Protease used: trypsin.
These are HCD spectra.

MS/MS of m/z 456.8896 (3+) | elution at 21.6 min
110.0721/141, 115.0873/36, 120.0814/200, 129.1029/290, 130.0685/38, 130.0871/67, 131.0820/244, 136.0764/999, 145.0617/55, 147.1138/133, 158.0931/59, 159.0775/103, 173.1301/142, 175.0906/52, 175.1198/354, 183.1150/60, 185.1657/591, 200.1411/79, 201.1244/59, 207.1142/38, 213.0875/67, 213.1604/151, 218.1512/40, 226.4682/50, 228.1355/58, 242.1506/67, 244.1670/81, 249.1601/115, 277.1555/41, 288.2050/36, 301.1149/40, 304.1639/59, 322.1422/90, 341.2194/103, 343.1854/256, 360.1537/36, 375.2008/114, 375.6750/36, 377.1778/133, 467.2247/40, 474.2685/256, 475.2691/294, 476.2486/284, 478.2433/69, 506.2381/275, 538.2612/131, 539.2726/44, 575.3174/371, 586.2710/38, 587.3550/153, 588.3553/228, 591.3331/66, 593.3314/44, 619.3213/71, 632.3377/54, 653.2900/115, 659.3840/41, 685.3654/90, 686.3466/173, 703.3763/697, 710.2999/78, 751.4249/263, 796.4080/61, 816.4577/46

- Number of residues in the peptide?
  It contains 11 residues.

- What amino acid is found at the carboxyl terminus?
  Arginine, written R.

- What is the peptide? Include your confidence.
  YRGEIPDAYER (99%)

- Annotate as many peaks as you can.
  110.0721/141 [?], 115.0873/36 [?], 120.0814/200 [?], 129.1029/290 [?], 130.0685/38 [?], 130.0871/67 [?], 131.0820/244 [?], 136.0764/999 [imm(Y)], 145.0617/55 [?], 147.1138/133 [?], 158.0931/59 [y1-NH3], 159.0775/103 [?], 173.1301/142 [?], 175.0906/52 [?], 175.1198/354 [y1], 183.1150/60 [?], 185.1657/591 [?], 200.1411/79 [?], 201.1244/59 [?], 207.1142/38 [?], 213.0875/67 [?], 213.1604/151 [?], 218.1512/40 [?], 226.4682/50 [?], 228.1355/58 [?], 242.1506/67 [?], 244.1670/81 [?], 249.1601/115 [?], 277.1555/41 [?], 288.2050/36 [?], 301.1149/40 [?], 304.1639/59 [y2], 322.1422/90 [?], 341.2194/103 [?], 343.1854/256 [?], 360.1537/36 [?], 375.2008/114 [?], 375.6750/36 [y6++], 377.1778/133 [?], 467.2247/40 [y3], 474.2685/256 [?], 475.2691/294 [?], 476.2486/284 [?], 478.2433/69 [a4], 506.2381/275 [b4], 538.2612/131 [y4], 539.2726/44 [?], 575.3174/371 [?], 586.2710/38 [?], 587.3550/153 [?], 588.3553/228 [?], 591.3331/66 [?], 593.3314/44 [?], 619.3213/71 [b5], 632.3377/54 [?], 653.2900/115 [y5], 659.3840/41 [?], 685.3654/90 [?], 686.3466/173 [?], 703.3763/697 [?], 710.2999/78 [?], 751.4249/263 [?], 796.4080/61 [?], 816.4577/46 [?]

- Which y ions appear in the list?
  y1, y2, y3, y4, y5 and y6.

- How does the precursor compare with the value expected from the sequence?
  The mass error is 0.0 ppm, as the calculated m/z is 456.8896.

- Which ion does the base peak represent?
  The peak at m/z 136.0764 belongs to imm(Y), i.e. the immonium ion of tyrosine.